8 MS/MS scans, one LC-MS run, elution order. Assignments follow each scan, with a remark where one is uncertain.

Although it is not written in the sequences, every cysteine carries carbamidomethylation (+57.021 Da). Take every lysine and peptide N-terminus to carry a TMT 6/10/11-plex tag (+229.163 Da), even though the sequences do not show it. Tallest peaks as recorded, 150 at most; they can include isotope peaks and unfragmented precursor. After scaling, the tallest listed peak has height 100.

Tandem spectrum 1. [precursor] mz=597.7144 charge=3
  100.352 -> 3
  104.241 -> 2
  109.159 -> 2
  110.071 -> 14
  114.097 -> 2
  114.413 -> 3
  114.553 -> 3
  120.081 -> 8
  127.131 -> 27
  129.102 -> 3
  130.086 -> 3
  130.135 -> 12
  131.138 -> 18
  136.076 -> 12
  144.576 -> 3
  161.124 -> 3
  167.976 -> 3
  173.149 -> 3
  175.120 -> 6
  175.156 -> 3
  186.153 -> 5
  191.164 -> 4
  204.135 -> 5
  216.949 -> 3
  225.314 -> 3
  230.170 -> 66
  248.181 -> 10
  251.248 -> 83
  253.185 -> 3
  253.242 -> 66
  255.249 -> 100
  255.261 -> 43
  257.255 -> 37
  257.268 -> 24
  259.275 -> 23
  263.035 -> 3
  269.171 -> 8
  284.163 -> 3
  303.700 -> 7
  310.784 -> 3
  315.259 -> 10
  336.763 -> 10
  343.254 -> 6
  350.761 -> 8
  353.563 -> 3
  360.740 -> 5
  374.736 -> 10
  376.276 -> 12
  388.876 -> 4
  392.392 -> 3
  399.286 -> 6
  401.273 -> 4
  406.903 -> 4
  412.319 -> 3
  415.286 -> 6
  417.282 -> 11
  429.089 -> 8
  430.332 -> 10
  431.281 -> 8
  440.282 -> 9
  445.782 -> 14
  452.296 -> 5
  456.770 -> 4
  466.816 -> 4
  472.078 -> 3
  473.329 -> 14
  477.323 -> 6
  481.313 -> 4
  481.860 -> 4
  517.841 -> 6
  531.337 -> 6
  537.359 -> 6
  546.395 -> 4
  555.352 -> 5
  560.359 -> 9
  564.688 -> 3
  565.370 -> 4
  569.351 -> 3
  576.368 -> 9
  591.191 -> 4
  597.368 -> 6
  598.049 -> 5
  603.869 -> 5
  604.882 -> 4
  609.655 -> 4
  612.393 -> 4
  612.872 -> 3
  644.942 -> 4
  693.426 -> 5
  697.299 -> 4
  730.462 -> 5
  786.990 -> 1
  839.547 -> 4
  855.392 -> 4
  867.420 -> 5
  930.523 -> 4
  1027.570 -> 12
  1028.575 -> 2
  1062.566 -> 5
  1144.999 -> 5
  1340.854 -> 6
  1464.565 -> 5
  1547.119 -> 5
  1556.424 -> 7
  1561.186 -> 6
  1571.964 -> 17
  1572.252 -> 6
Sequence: ARPPPLVTGISPK - high
Monoisotopic mass: 1790.1184 Da
Marked peaks: 127.131 (reporter ion); 130.135 (reporter ion); 131.138 (reporter ion); 230.170 (tag ion); 269.171 (b3-NH3^2+); 374.736 (b5^2+); 376.276 (y1); 431.281 (b6^2+); 440.282 (b2-NH3); 473.329 (y2); 531.337 (b8^2+); 560.359 (y3); 730.462 (y5)

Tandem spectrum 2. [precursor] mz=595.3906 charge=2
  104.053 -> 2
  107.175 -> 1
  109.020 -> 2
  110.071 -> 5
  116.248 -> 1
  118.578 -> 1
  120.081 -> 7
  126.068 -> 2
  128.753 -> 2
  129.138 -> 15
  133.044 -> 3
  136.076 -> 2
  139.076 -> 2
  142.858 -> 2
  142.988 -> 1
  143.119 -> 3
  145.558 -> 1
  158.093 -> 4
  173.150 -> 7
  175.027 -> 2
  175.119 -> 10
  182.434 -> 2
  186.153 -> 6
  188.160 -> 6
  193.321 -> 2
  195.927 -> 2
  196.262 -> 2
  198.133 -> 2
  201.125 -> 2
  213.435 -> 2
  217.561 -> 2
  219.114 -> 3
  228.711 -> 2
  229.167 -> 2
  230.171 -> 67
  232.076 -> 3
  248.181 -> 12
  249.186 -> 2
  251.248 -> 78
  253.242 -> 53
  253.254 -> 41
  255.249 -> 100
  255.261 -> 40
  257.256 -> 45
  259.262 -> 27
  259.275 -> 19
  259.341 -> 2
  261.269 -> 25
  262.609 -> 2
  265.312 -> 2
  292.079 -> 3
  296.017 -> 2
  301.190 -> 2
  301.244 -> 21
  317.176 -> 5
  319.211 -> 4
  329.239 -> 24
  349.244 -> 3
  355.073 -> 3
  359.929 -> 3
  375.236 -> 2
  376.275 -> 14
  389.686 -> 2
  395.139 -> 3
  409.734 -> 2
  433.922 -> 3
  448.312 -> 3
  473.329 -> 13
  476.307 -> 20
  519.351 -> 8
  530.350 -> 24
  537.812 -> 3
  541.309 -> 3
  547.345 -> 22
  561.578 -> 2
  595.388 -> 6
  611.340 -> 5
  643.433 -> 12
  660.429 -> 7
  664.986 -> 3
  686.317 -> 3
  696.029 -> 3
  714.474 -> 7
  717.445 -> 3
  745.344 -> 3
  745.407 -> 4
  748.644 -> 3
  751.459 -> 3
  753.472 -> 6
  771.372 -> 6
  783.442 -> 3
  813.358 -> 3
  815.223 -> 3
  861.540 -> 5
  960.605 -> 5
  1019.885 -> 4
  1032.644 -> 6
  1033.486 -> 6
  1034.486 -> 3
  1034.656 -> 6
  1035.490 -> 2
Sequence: VFAIGPK - very high
Monoisotopic mass: 1188.7636 Da
From protein: VWFA domain-containing protein (A0A3Q2D8W7)
Marked peaks: 120.081 (Imm-F); 129.138 (reporter ion); 230.171 (tag ion); 301.244 (a1); 329.239 (b1); 376.275 (y1); 448.312 (a2); 473.329 (y2); 476.307 (b2); 519.351 (a3); 530.350 (y3); 547.345 (b3); 595.388 (precursor^2+); 643.433 (y4); 660.429 (b4); 714.474 (y5); 717.445 (b5); 861.540 (y6)

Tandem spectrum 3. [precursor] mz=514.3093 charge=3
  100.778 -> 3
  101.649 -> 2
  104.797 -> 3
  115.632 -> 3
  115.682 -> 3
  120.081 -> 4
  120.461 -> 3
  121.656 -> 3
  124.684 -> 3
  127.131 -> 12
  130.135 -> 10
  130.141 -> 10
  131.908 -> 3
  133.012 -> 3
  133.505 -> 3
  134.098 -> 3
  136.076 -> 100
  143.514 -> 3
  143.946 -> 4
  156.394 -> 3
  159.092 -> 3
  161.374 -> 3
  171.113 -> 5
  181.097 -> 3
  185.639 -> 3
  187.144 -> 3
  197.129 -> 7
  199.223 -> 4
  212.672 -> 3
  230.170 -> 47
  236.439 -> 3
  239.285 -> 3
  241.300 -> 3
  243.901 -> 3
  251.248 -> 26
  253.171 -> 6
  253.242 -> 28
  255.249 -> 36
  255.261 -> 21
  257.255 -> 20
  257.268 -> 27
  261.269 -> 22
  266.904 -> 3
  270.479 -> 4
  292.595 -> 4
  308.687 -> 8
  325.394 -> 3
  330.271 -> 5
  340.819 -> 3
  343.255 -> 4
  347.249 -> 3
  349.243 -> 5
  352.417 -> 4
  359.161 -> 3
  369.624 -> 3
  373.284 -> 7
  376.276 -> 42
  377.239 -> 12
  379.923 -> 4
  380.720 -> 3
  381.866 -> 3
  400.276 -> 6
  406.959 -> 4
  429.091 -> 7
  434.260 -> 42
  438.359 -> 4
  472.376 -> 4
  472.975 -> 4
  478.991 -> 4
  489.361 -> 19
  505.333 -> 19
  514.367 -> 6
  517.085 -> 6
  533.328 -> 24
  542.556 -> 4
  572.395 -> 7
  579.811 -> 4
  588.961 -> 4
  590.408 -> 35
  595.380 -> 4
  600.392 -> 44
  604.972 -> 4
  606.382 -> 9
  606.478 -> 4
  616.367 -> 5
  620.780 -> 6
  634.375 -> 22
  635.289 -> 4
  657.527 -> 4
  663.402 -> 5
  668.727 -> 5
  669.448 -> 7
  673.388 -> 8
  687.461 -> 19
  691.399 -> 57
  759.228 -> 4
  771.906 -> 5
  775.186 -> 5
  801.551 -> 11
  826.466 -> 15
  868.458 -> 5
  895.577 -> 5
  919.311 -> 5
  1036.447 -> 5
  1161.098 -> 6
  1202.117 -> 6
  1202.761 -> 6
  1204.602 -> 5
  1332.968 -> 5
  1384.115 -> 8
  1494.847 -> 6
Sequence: FGVTGYPTLK - very high
Monoisotopic mass: 1539.9067 Da
Marked peaks: 120.081 (Imm-F); 127.131 (reporter ion); 130.135 (reporter ion); 130.141 (reporter ion); 136.076 (Imm-Y); 230.170 (tag ion); 349.243 (a1); 376.276 (y1); 377.239 (b1); 434.260 (b2); 489.361 (y2); 505.333 (a3); 533.328 (b3); 572.395 (y3-H2O); 590.408 (y3); 606.382 (a4); 616.367 (b4-H2O); 634.375 (b4); 663.402 (a5); 669.448 (y4-H2O); 673.388 (b5-H2O); 687.461 (y4); 691.399 (b5)

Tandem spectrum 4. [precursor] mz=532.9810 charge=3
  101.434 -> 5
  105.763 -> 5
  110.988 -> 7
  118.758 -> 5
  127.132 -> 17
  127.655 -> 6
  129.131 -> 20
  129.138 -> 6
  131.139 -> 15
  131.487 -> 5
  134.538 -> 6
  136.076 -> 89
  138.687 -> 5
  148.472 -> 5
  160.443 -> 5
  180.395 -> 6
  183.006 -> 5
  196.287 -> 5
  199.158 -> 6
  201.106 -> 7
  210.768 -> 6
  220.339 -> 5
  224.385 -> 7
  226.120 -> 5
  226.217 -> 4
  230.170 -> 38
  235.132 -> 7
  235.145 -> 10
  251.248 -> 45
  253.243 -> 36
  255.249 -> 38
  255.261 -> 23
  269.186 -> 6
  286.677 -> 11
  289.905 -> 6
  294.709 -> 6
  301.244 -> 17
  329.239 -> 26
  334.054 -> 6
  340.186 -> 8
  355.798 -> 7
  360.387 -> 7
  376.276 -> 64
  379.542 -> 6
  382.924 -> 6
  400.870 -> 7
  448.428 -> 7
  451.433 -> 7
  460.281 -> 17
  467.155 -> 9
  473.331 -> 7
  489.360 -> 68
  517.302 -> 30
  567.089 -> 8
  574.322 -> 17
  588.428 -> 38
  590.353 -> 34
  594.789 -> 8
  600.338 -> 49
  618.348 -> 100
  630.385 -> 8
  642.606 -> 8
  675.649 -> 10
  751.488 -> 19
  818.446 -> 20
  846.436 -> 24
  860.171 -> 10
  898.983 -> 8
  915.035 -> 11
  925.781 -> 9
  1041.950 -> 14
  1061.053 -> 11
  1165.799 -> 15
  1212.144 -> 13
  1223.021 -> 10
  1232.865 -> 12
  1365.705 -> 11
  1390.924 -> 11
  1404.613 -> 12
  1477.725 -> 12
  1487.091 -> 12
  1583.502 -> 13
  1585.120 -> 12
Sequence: VMGTPMYVIK - very high
Monoisotopic mass: 1595.9185 Da
Marked peaks: 127.132 (reporter ion); 129.131 (reporter ion); 129.138 (reporter ion); 131.139 (reporter ion); 136.076 (Imm-Y); 230.170 (tag ion); 301.244 (a1); 329.239 (b1); 376.276 (y1); 460.281 (b2); 489.360 (y2); 517.302 (b3); 588.428 (y3); 590.353 (a4); 600.338 (b4-H2O); 618.348 (b4); 751.488 (y4); 818.446 (a6); 846.436 (b6)

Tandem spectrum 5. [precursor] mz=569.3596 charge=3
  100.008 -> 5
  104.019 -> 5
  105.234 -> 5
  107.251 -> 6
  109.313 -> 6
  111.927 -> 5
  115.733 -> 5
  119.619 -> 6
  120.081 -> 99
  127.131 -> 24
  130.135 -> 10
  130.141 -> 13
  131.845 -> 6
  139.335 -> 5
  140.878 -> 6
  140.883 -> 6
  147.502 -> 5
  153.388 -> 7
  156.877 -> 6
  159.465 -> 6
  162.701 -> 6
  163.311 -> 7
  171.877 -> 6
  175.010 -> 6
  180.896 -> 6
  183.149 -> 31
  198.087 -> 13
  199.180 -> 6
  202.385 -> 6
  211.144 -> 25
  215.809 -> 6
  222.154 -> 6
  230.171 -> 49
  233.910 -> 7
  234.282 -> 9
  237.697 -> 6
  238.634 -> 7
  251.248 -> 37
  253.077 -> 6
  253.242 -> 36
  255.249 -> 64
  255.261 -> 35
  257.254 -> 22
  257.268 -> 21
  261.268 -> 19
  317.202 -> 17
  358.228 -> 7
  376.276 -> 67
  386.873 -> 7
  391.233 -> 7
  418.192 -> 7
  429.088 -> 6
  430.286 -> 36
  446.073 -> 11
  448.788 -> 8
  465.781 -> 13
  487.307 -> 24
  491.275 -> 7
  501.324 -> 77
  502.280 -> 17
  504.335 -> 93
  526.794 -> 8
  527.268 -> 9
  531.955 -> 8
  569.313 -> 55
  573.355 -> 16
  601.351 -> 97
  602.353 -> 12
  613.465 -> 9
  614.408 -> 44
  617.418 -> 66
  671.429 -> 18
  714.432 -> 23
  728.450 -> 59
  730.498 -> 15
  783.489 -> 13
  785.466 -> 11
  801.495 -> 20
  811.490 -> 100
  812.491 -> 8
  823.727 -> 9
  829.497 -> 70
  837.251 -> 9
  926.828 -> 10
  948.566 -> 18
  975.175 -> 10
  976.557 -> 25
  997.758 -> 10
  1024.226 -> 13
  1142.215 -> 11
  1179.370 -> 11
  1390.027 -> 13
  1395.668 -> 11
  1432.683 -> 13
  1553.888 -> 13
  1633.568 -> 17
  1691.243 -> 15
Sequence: SLALGGTFIIQK - very high
Monoisotopic mass: 1705.0544 Da
From protein: Chromosome 11 open reading frame 54 (A0A3Q2CDL4)
Marked peaks: 120.081 (Imm-F); 127.131 (reporter ion); 130.135 (reporter ion); 130.141 (reporter ion); 230.171 (tag ion); 317.202 (b1); 376.276 (y1); 430.286 (b2); 487.307 (y2-NH3); 501.324 (b3); 504.335 (y2); 614.408 (b4); 617.418 (y3); 671.429 (b5); 728.450 (b6); 730.498 (y4); 811.490 (b7-H2O); 812.491 (b7-H2O M+1); 829.497 (b7); 948.566 (a8); 976.557 (b8)

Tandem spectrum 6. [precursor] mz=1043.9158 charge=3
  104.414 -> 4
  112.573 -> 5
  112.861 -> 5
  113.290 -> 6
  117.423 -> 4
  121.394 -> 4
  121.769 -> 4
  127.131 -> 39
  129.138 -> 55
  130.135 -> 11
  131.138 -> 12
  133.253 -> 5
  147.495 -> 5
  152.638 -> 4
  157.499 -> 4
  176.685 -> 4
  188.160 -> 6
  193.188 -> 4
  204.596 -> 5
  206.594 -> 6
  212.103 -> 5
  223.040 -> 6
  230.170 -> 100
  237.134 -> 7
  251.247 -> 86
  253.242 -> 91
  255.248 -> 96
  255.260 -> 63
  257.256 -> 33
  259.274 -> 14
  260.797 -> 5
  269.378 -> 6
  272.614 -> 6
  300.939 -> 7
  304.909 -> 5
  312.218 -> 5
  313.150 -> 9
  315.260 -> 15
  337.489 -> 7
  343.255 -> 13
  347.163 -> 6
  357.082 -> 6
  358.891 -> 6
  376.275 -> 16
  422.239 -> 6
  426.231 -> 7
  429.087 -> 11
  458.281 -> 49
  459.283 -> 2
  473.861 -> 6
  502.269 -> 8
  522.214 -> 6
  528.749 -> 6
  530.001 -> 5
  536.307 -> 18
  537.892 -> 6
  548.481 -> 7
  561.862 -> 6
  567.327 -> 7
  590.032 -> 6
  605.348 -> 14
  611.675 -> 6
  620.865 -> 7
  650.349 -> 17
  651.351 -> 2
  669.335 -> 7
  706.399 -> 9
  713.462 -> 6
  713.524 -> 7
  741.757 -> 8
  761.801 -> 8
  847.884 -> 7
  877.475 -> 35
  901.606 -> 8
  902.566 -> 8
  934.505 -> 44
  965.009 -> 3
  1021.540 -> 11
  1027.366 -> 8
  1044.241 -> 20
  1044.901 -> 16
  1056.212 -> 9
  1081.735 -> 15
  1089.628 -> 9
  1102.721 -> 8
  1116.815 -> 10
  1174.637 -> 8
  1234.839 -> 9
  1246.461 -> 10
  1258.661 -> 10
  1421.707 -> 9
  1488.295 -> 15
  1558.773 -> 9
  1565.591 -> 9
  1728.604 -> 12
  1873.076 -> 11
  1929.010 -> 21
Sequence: IDFTLDSPRPLMPNTILVGGINCK - high
Monoisotopic mass: 3128.7132 Da
Marked peaks: 127.131 (reporter ion); 129.138 (reporter ion); 130.135 (reporter ion); 131.138 (reporter ion); 230.170 (tag ion); 313.150 (int(PNT)); 315.260 (a1); 343.255 (b1); 376.275 (y1); 458.281 (b2); 459.283 (b2 M+1); 536.307 (y2); 605.348 (b3); 650.349 (y3); 651.351 (y3 M+1); 706.399 (b4); 877.475 (y6); 934.505 (b6); 1021.540 (b7); 1089.628 (y8)

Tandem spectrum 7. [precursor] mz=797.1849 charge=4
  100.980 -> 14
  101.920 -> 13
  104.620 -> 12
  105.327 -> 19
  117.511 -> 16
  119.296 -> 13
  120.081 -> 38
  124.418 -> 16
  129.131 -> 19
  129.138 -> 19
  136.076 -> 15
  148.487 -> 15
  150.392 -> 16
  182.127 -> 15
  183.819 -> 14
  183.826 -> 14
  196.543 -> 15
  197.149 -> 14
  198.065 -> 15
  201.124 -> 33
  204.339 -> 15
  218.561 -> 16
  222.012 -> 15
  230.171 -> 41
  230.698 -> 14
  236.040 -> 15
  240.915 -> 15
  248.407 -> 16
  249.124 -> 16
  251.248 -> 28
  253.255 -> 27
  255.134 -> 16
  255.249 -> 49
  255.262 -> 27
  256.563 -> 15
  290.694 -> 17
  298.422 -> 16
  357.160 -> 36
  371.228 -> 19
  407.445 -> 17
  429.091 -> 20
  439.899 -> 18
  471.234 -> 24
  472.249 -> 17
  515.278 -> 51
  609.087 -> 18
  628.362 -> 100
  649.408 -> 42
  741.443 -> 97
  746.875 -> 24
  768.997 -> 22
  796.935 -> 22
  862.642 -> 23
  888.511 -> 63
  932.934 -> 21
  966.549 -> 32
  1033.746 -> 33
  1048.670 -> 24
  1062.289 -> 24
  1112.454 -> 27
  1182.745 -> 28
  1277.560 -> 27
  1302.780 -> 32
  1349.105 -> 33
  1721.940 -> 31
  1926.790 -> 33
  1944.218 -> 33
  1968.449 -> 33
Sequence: GGGNIIFVSSVAGYQPMQALGPYSVSK - low
Marked peaks: 120.081 (Imm-F); 129.131 (reporter ion); 129.138 (reporter ion); 136.076 (Imm-Y); 230.171 (tag ion); 357.160 (int(QPM)); 515.278 (b4); 628.362 (b5); 649.408 (y4); 741.443 (b6); 888.511 (b7); 966.549 (y7)

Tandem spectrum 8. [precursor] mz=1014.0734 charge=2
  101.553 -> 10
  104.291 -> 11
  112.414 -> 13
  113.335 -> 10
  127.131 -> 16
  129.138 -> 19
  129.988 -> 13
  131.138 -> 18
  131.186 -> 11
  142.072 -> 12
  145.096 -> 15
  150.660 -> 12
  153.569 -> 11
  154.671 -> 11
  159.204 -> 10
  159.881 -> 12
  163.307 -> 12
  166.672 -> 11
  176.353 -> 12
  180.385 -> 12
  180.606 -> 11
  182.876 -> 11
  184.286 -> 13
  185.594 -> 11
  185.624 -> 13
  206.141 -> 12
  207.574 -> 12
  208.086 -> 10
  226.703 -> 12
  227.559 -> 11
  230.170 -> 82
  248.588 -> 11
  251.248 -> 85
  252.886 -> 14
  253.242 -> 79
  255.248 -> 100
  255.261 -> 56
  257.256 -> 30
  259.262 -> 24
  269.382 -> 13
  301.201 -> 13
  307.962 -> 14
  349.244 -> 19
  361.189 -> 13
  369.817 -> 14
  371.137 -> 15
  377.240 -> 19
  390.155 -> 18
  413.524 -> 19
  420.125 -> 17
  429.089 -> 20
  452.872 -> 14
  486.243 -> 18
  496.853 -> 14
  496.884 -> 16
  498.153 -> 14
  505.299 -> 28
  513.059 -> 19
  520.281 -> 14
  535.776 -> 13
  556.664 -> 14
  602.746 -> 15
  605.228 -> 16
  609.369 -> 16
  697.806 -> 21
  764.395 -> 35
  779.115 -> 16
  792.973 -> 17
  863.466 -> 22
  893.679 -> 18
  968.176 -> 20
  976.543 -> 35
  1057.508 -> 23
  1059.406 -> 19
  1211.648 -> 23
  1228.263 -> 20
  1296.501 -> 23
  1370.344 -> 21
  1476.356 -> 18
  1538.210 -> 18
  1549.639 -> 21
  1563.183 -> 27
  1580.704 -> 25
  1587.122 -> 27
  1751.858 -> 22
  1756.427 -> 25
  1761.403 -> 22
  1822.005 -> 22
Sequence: FQAMGVIIAETFNK - high
Monoisotopic mass: 2026.1327 Da
From protein: Apolipoprotein A-Ib (A0A3Q2D4Y7)
Marked peaks: 127.131 (reporter ion); 129.138 (reporter ion); 131.138 (reporter ion); 230.170 (tag ion); 349.244 (a1); 377.240 (b1); 505.299 (b2); 764.395 (b5); 863.466 (b6); 976.543 (b7)

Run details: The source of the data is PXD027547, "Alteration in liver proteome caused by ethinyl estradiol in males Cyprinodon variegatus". The sample is from Cyprinodon variegatus. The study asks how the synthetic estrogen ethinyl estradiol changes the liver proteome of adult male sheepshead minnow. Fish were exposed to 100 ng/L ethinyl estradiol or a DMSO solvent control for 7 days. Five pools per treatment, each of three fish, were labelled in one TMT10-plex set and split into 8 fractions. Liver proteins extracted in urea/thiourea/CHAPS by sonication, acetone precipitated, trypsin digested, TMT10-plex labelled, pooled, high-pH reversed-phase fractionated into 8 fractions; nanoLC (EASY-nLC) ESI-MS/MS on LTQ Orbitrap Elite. Conditions of this sample: run type: fraction series; material: liver; sex: male; TMT mix: 5 ethinyl estradiol 100 ng/L pools and 5 solvent control (DMSO) pools; time: 7 days exposure. Digestion: trypsin. Recorded on LTQ Orbitrap Elite.